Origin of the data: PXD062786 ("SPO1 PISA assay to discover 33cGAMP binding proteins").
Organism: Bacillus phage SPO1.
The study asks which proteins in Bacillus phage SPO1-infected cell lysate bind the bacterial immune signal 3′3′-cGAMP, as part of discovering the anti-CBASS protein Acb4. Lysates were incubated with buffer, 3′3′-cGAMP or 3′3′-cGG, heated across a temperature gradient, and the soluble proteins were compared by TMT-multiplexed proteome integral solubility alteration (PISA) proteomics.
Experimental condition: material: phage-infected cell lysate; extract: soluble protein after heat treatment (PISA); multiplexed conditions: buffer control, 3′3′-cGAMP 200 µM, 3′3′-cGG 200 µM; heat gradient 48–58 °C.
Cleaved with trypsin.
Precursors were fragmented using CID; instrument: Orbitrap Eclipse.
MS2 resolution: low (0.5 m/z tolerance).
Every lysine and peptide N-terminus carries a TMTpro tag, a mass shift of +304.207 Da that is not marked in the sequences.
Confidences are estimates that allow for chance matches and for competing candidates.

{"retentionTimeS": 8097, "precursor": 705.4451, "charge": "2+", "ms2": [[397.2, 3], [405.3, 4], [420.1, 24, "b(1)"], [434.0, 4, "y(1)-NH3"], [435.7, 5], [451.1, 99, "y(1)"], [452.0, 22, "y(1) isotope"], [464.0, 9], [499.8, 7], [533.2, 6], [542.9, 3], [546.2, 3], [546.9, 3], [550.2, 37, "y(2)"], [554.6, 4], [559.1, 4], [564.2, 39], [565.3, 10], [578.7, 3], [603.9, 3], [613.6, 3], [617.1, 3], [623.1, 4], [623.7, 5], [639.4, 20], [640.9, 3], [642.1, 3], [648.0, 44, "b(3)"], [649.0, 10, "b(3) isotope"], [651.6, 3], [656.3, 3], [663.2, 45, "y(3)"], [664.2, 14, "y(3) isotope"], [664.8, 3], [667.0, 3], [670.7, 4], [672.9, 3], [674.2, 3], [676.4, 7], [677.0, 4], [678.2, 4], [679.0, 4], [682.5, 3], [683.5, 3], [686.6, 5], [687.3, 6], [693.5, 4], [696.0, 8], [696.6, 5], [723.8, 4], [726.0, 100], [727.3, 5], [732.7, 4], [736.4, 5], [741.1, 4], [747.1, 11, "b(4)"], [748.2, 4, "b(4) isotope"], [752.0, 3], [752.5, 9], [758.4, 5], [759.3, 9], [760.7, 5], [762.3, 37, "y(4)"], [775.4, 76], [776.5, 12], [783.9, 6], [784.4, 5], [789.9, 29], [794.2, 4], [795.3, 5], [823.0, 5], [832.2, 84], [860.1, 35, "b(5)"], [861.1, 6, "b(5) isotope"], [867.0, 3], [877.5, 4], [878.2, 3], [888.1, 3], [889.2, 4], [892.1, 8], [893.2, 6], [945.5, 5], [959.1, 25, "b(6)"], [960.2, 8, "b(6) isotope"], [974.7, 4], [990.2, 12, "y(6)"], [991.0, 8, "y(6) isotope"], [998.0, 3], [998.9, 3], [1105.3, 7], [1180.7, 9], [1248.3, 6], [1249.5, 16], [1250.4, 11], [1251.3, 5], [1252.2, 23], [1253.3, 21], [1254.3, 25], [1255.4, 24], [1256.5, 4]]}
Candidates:
1. DLDVLVK 98%
Elemental formula: C52[13C]14H114N10[15N]4O18; Calculated mass: 1408.8787 Da; Cleavages seen: 5 of 6; Observed mass: 1408.876 Da; Order not shown by the fragments: L2-D3